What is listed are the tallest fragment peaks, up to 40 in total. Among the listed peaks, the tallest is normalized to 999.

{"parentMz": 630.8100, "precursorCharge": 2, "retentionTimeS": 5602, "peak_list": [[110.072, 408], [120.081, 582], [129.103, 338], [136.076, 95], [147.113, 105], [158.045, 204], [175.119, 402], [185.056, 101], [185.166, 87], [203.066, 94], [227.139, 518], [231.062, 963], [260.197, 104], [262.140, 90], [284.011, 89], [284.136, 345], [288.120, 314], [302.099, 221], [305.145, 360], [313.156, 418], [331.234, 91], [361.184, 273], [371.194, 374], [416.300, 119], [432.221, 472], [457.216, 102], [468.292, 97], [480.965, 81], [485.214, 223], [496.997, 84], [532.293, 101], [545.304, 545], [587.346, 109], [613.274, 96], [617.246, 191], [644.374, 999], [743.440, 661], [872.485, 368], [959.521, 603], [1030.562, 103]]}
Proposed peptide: N(+0.98)DASEVVLAGER 0.99
Modifications: deamidation on N1 | Chemical formula: C51H85N15O22 | Matched intensity: 57% | Source protein: E3 ubiquitin-protein ligase UHRF1 (UHRF1, Q96T88) | Organism: Homo sapiens | Measured neutral mass: 1259.605 Da | Residues the ladder does not order: N1-D2, G10-E11
Peak assignments: [(175.119, "y1"), (203.066, "a2"), (231.062, "b2"), (288.120, "int ASE"), (302.099, "b3"), (361.184, "y3"), (371.194, "int LAGE"), (432.221, "y4"), (545.304, "y5"), (617.246, "b6"), (644.374, "y6"), (743.440, "y7"), (872.485, "y8"), (959.521, "y9"), (1030.562, "y10")]

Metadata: The sample under study is from Homo sapiens. Sample details: strain: HEK293T; material: cells; method: Q Exactive, data-dependent MS/MS. Digest: trypsin. The peptide ions were fragmented by HCD.